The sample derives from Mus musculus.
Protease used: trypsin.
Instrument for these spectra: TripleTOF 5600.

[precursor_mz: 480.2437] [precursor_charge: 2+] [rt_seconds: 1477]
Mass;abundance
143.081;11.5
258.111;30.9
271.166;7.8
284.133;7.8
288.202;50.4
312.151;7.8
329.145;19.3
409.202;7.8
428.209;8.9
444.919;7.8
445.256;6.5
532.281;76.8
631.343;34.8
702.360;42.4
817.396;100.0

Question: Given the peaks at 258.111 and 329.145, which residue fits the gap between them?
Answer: The residue matching the gap of 71.034 is alanine (A), residue mass 71.037.

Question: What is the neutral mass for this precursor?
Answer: Taking the proton mass 1.00728 off the m/z and then multiplying by 2 gives 958.473 Da.

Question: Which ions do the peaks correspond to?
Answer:
ion	m/z
y2 +LR	288.20
y4 +ED	532.28
y5 +V	631.34
y7 +DA	817.40
y7++	409.20
b2 +AA	143.08
b3 +D	258.11
b4 +A	329.15
b5 +V	428.21

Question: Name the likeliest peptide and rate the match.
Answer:
#1 AADAVEDLR: 0.99

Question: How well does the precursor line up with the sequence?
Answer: Using the theoretical m/z of 480.2433, one obtains an error of +0.9 ppm.